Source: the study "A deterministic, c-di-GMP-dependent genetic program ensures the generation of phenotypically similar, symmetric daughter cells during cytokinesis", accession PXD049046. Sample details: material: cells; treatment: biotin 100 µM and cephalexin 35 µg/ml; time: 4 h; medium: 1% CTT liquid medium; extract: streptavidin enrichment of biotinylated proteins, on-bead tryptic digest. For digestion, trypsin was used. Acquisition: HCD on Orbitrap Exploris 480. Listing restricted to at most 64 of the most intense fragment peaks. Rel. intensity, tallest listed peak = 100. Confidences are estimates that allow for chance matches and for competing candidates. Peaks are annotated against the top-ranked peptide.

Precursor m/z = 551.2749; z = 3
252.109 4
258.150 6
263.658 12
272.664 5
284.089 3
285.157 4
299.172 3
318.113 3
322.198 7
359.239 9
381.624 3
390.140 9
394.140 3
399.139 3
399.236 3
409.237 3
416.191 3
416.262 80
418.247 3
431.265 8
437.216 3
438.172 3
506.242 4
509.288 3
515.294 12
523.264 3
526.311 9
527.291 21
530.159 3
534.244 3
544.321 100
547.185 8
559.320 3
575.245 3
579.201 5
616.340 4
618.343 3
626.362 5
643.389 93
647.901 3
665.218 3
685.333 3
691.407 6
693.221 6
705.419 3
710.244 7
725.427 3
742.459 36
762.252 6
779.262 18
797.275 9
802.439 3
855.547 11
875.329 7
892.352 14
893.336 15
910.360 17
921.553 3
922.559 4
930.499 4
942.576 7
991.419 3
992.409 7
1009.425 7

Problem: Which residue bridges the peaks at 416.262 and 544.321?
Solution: The spacing comes out at 128.059. That corresponds to glutamine (Q), residue mass 128.059.

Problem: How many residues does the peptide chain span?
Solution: It contains 15 residues.

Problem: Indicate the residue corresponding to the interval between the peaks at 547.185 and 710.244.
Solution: Difference 163.059, in line with tyrosine (Y) (residue mass 163.063).

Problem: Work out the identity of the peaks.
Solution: y5 at 544.321 | y6 at 643.389 | y4 at 416.262 | y7 at 742.459 | y5-NH3 at 527.291 | b7-H2O at 779.262 | b8 at 910.360 | b8-NH3 at 893.336 | b8-H2O at 892.352 | y8 at 855.547 | y3 at 359.239 | b7 at 797.275 | b5 at 547.185 | b9 at 1009.425 | b6 at 710.244 | y9 at 942.576 | y6^2 at 322.198 | b9-NH3 at 992.409 | b6-NH3 at 693.221 | y5^2 at 272.664 | y6-NH3 at 626.362 | VQG internal at 285.157 | b5-NH3 at 530.159 | b3 at 318.113 | QGL internal at 299.172 | y7-NH3 at 725.427 | b9-H2O at 991.419 | y4-NH3 at 399.236

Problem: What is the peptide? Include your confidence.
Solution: MGEDNYSLVVQGLAR (0.99)